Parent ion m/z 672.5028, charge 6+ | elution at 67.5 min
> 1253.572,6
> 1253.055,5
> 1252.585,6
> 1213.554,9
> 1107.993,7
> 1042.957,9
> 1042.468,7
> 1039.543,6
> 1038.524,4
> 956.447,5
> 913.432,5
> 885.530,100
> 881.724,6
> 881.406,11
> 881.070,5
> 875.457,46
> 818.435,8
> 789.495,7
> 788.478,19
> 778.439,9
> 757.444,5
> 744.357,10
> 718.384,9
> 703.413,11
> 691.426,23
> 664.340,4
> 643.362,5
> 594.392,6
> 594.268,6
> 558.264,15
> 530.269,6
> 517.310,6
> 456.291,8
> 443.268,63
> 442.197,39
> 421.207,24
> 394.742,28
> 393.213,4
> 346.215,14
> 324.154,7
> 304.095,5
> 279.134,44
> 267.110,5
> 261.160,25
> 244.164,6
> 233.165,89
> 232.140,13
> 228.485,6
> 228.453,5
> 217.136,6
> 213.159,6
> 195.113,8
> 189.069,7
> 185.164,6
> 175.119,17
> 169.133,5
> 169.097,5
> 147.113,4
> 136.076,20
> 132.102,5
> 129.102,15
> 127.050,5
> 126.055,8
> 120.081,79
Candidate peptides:
* FIMGDSSVQDQWKELSHEDLEPPPEHIPPPPRPPK: about even
Observed mass: 4028.973 Da
Matched peaks:
* 147.11 = y(1)
* 244.16 = y(2)
* 691.43 = y(6)
* 346.22 = y(6)^2
* 788.48 = y(7)
* 394.74 = y(7)^2
* 885.53 = y(8)
* 443.27 = y(8)^2
* 778.44 = y(14)^2
* 261.16 = b(2)
* 129.10 = y(1)-H2O
* 1107.99 = b(19)-H2O^2
* 233.17 = a(2)
* 189.07 = internal MG
* 195.11 = internal PP
* 267.11 = internal HE
* 304.10 = internal MGD
* 324.15 = internal EPP
* 421.21 = internal EPPP
* 558.26 = internal DQWK
* 120.08 = F immonium

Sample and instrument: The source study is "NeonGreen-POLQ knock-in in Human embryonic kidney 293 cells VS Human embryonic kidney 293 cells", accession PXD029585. This one is from Homo sapiens. Sample conditions: strain: HEK-293T; material: nuclear extract; extract: mNeonGreen-Trap immunoprecipitation. Digest: trypsin. Note that the data were acquired on Orbitrap Exploris 480 with HCD fragmentation.